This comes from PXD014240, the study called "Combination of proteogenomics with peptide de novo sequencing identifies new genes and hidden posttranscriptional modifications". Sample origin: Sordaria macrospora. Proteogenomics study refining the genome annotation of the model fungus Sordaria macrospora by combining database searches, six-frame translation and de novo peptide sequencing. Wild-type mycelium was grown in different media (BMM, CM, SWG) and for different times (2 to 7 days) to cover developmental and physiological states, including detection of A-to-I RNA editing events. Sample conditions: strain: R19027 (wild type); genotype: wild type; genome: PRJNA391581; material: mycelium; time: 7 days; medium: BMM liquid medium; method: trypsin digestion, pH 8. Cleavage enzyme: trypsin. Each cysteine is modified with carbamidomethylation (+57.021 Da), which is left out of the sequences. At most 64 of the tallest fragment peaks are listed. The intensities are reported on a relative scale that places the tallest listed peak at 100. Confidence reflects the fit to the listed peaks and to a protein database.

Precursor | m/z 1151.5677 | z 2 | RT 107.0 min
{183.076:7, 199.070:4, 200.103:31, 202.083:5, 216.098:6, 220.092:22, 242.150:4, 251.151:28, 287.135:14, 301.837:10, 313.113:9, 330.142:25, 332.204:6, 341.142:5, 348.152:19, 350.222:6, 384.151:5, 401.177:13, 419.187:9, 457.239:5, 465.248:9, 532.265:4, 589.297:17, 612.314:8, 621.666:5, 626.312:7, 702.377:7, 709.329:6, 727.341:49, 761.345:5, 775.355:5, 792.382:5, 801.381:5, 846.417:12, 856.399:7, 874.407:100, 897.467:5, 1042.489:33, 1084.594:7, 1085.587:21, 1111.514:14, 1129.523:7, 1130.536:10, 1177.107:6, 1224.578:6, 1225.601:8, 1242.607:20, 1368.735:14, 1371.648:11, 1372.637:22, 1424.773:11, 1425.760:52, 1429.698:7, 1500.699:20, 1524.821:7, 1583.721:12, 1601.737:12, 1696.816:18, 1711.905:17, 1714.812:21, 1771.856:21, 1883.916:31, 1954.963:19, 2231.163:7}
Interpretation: HLVDFDFPASLEQTLGLAQSN (99%)
Modifications: none
Chemical formula: C103H156N26O34
Calculated mass: 2301.1277 Da
Precursor error: -3.0 ppm
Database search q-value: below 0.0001
Source protein: CobW/HypB/UreG nucleotide-binding domain-containing protein (SMACR_00878, A0A8S8ZRJ2)
Residues: 357-377
Species: Sordaria macrospora
Peaks accounted for:
- 200.10: int(AQ)
- 202.08: y2-H2O
- 216.10: int(QS)
- 220.09: y2
- 242.15: int(GLA)
- 251.15: b2
- 287.14: int(AQS)
- 330.14: y3-H2O
- 332.20: b3-H2O
- 348.15: y3
- 350.22: b3
- 401.18: y4-H2O
- 419.19: y4
- 465.25: b4
- 532.27: y5
- 589.30: y6
- 612.31: b5
- 626.31: int(PASLEQ)
- 702.38: y7
- 709.33: b6-H2O
- 727.34: b6
- 792.38: b14-NH3++
- 846.42: a7
- 856.40: b7-H2O
- 874.41: b7
- 1042.49: b9
- 1111.51: b10-H2O
- 1129.52: b10
- 1130.54: b10 isotope
- 1242.61: b11
- 1371.65: b12
- 1583.72: b14-NH3
- 1696.82: b15-NH3
- 1954.96: b18